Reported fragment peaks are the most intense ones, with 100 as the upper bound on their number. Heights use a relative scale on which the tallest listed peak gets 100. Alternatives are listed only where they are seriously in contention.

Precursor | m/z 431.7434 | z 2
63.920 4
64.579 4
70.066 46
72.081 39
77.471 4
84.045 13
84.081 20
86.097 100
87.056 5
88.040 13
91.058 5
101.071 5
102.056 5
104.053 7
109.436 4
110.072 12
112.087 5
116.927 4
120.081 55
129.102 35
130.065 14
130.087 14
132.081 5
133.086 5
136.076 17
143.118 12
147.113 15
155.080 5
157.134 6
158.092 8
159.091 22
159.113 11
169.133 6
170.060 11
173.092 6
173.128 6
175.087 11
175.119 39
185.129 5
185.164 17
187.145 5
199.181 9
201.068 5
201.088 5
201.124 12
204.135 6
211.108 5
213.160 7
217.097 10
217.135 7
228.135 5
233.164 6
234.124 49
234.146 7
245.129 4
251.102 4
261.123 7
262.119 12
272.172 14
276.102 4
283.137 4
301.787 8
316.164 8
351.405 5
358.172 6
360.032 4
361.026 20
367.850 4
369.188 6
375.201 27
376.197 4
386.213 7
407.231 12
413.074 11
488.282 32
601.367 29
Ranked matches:
- NFIIAER - 60%
- NFLLAER - 30%
These differ only by I and L, which have the same mass.
Identified fragments for the first candidate:
86.097,immonium L/I
120.081,immonium F
234.124,a(2)
175.119,y(1)
488.282,b(4)
601.367,y(5)
375.201,b(3)
84.045,immonium E-H2O
262.119,b(2)
158.092,y(1)-NH3
358.172,b(3)-NH3
112.087,immonium R-NH3
87.056,a(1)
102.056,immonium E

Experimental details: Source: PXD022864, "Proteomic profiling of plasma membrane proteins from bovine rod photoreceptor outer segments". The study covers Bos taurus and Mus musculus. Experimental condition: material: retina serial section; section number: 3. Protease: trypsin. Peptides were fragmented with HCD and the spectra were recorded on Q Exactive HF.